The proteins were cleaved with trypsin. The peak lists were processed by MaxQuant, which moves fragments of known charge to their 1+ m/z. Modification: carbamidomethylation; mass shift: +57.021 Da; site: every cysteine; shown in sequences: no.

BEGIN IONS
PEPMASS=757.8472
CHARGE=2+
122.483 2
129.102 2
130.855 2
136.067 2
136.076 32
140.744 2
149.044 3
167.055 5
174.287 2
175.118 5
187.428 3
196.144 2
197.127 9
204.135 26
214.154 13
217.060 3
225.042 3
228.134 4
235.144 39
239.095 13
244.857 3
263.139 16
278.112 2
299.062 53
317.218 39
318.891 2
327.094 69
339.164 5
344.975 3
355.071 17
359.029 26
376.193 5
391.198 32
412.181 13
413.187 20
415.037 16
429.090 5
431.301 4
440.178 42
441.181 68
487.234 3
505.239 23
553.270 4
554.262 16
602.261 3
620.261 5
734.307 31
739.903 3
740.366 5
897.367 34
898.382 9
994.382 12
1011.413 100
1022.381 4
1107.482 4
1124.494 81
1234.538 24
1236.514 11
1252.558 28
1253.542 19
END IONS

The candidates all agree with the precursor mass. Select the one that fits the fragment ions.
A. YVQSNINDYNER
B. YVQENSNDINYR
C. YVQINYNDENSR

It is C, YVQINYNDENSR.

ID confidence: 0.99
Fragment assignments:
mz,ion
136.076,immonium Y
175.118,y1
228.134,internal-VQ
235.144,a2
263.139,b2
278.112,internal-NY
376.193,y3
391.198,b3
440.178,y7-H2O(2+)
505.239,y4
620.261,y5
734.307,y6
897.367,y7
994.382,y8-NH3
1011.413,y8
1124.494,y9
1234.538,y10-H2O
1236.514,b10-NH3
1252.558,y10
1253.542,b10